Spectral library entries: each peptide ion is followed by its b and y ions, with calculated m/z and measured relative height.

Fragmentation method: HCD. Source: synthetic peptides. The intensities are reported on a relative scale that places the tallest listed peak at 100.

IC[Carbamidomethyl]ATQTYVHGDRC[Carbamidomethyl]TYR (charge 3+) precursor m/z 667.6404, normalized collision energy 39
175.119:65 [y1]
274.122:52 [b2]
338.182:13 [y2]
345.159:7 [b3]
378.185:9 [y5++]
439.230:10 [y3]
464.209:12 [y7++]
532.738:32 [y8++]
582.272:14 [y9++]
599.261:25 [y4]
663.804:31 [y10++]
714.328:53 [y11++]
755.362:27 [y5]
778.357:31 [y12++]
828.881:73 [y13++]
864.400:100 [y14++]
927.410:8 [y7]
944.415:74 [y15++]

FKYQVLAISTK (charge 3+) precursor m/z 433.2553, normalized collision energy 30
147.113:23 [y1]
224.642:3 [y4++]
248.160:22 [y2]
276.171:10 [b2]
333.684:3 [b5++]
335.193:49 [y3]
430.266:4 [y8++]
448.277:29 [y4]
519.314:100 [y5]
567.293:18 [b4]
575.845:3 [y10++]
632.398:30 [y6]
666.361:22 [b5]
731.466:3 [y7]

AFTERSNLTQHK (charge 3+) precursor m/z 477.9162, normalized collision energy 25
147.113:2 [y1]
206.619:1 [y3++]
219.113:13 [b2]
257.143:1 [y4++]
284.172:2 [y2]
303.156:1 [b5++]
313.685:1 [y5++]
320.160:1 [b3]
346.672:1 [b6++]
370.706:1 [y6++]
403.693:1 [b7++]
412.230:1 [y3]
414.222:1 [y7++]
460.235:1 [b8++]
492.273:2 [y8++]
510.759:1 [b9++]
513.278:4 [y4]
556.794:9 [y9++]
574.788:1 [b10++]
605.304:1 [b5]
607.318:100 [y10++]
626.362:1 [y5]
643.318:1 [b11++]
680.852:11 [y11++]
692.336:1 [b6]
740.405:1 [y6]
806.379:1 [b7]
827.437:1 [y7]
919.463:1 [b8]
1148.569:1 [b10]

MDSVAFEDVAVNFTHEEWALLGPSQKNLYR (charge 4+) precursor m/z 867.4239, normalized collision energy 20
175.119:2 [y1]
247.075:24 [b2]
334.107:15 [b3]
433.175:12 [b4]
504.212:11 [b5]
531.788:3 [y9++]
588.330:1 [y10++]
651.281:4 [b6]
768.390:3 [y19+++]
773.430:2 [y13++]
801.413:9 [y20+++]
825.092:6 [y21+++]
858.115:6 [y22+++]
896.457:15 [y23+++]
939.472:29 [y24+++]
971.003:2 [y16++]
988.494:72 [y25+++]
1005.548:3 [y8]
1012.173:100 [y26+++]
1021.526:4 [y17++]
1045.196:17 [y27+++]
1062.569:3 [y9]
1074.207:34 [y28+++]
1095.061:2 [y18++]
1112.549:21 [y29+++]
1152.082:5 [y19++]
1201.616:3 [y20++]
1237.135:4 [y21++]
1344.182:2 [y23++]

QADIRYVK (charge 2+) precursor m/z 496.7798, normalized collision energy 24
147.113:76 [y1]
200.103:23 [b2]
246.181:10 [y2]
315.130:14 [b3]
339.719:49 [y5++]
374.193:4 [b6++]
397.232:15 [y6++]
409.245:5 [y3]
423.727:57 [b7++]
432.751:15 [y7++]
565.346:18 [y4]
584.315:3 [b5]
678.430:51 [y5]
747.378:15 [b6]
793.457:100 [y6]
846.447:71 [b7]
864.494:32 [y7]